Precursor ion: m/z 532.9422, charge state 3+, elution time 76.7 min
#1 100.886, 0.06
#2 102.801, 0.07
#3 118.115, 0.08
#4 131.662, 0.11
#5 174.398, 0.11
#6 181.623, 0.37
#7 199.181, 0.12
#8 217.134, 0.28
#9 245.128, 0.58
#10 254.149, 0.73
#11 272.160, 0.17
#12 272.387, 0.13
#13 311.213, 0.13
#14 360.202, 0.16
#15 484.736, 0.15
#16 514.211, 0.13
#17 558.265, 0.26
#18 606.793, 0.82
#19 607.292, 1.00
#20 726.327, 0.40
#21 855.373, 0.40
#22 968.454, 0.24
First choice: ASLIPFIEHNDANR
Probability correct: 99%
Calculated monoisotopic mass: 1595.8056 Da
Share of listed intensity explained: 80%
Precursor neutral mass: 1595.805 Da
Residues whose order the peaks leave open: A1-L3, H9-D11, A12-R14
Identified fragments:
ion	m/z
y10^2+ isotope	607.29
y10^2+	606.79
b3-18	254.15
internal PF	245.13
y7	855.37
y6	726.33
internal PF-28	217.13
y9^2+	558.27
y8	968.45
b3	272.16
y3	360.20
y8^2+	484.74

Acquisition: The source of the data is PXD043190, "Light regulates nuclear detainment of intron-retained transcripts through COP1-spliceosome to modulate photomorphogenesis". In terms of species, the sample is from Arabidopsis thaliana. Recorded for this sample: genotype: DCS2 overexpression (YFP tag); treatment: immunoprecipitation bait DCS2 (YFP tag). Cleaved with trypsin. Fragmentation: HCD; instrument: Orbitrap Fusion.